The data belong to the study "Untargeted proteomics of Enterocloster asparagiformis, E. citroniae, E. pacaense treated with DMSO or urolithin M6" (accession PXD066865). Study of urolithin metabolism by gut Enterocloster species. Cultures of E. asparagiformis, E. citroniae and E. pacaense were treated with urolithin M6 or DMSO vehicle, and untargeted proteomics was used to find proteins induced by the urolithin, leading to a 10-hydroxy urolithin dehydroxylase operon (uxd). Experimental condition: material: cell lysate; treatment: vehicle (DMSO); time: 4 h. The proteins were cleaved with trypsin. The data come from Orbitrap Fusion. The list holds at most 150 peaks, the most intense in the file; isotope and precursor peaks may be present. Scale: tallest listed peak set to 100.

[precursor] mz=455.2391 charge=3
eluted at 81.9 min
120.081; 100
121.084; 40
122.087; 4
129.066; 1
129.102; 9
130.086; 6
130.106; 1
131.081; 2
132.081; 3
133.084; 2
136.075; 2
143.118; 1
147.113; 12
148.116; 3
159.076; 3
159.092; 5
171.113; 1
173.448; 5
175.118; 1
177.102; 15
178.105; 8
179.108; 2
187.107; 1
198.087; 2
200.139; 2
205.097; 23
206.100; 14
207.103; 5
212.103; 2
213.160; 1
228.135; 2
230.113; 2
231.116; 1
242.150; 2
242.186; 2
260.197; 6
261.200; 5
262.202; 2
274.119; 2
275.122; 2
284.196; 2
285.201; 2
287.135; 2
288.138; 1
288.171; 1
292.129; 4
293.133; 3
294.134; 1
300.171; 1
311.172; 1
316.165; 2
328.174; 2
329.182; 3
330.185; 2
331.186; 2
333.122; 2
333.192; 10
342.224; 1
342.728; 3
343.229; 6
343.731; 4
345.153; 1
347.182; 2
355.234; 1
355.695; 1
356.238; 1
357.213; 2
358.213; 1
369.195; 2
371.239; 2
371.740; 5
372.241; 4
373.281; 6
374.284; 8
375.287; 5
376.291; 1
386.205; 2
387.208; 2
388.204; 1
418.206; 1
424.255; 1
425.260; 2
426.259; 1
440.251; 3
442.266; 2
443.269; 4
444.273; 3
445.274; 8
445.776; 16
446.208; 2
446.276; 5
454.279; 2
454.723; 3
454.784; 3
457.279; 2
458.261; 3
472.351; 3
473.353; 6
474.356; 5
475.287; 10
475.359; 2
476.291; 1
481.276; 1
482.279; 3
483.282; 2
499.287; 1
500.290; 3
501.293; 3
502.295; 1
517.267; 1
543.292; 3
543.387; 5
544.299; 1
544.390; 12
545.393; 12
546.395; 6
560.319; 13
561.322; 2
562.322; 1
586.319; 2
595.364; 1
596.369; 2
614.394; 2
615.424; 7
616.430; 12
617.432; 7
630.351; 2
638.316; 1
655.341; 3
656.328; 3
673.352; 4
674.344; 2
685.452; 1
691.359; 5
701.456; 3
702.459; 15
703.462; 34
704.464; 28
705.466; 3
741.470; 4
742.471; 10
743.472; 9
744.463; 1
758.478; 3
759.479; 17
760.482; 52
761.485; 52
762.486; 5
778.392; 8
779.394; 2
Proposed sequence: KLDTQSMNLWK, probability 99%
PTMs: none
Chemical formula: C60H98N16O18S
Monoisotopic mass: 1362.6966 Da
Bond coverage: 8 of 10
Source protein: Uroporphyrinogen decarboxylase (ABID13_002836, A0A3E2VSA2)
Labelled peaks: y1-H2O at 129.102 | y1-NH3 at 130.086 | y1-H2O 13C at 130.106 | y1 at 147.113 | y1 13C at 148.116 | imm(W) at 159.092 | b2 at 242.186 | y2-NH3 at 316.165 | b6-H2O++ at 328.174 | y2 at 333.192 | b3 at 357.213 | b3 13C at 358.213 | b4-H2O at 440.251 | b4 at 458.261 | y4-NH3 at 543.292 | y4-NH3 13C at 544.299 | y4 at 560.319 | y4 13C at 561.322 | y4 13C2 at 562.322 | b5 at 586.319 | b6-H2O at 655.341 | b6-NH3 at 656.328 | b6 at 673.352 | y5 at 691.359 | y6 at 778.392 | y6 13C at 779.394